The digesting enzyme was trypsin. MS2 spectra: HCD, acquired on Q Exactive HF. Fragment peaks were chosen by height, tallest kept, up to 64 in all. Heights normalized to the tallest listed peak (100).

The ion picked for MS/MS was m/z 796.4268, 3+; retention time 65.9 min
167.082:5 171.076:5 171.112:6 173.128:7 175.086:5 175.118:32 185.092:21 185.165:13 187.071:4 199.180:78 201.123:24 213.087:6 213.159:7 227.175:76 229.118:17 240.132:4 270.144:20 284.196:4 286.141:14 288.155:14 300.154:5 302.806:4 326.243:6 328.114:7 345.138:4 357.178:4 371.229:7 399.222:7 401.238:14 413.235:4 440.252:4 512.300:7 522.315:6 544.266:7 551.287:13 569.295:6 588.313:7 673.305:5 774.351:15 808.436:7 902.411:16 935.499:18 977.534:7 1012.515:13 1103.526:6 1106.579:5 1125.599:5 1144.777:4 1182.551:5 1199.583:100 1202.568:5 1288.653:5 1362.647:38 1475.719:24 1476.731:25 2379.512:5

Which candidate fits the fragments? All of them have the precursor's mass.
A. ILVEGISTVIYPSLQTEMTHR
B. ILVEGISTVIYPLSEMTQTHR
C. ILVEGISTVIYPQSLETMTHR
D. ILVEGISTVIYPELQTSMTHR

Option A.

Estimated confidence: almost certain
Identified fragments: 167.082 internal-PS-H2O | 171.112 internal-GI | 173.128 internal-IS-CO | 175.118 y1 | 185.092 internal-PS | 185.165 internal-LV-CO | 187.071 internal-EG | 199.180 a2 | 201.123 internal-IS | 213.159 internal-LV | 227.175 b2 | 229.118 internal-VE | 270.144 internal-STV-H2O | 286.141 internal-VEG | 288.155 internal-STV | 300.154 internal-EGI | 326.243 b3 | 399.222 internal-LVEG | 401.238 internal-ISTV | 512.300 b5 | 544.266 y4 | 673.305 y5 | 774.351 y6 | 902.411 y7 | 1182.551 y10-NH3 | 1199.583 y10 | 1362.647 y11 | 1475.719 y12 | 1476.731 y12 isotope